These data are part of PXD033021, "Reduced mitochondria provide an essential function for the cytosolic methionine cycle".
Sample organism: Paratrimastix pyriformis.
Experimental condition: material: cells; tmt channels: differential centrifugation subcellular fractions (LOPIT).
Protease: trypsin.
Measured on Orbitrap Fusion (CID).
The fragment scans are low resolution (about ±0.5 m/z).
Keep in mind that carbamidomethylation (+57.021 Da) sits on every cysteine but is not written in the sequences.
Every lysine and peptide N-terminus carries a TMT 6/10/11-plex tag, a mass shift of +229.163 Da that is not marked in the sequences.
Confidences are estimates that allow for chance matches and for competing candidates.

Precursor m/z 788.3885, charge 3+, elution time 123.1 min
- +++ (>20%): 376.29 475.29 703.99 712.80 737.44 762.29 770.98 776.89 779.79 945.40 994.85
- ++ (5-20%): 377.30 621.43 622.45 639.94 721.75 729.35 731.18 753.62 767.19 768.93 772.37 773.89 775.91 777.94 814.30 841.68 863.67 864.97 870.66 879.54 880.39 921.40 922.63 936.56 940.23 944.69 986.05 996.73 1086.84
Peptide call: YVSGTPSPMQ[+0.9840]FCGDMVK (prob. 40%)
Peak labels:
- y1, 376.29
- y1+i, 377.30
- y2, 475.29
- b10(2+), 639.94
- y10(2+), 721.75
- b5, 737.44
- y12(2+), 814.30
- b14(2+), 879.54
- b7 or y6-NH3, 921.40
- y15(2+), 936.56
- b15(2+), 945.40
- y16(2+), 986.05
- b16(2+), 994.85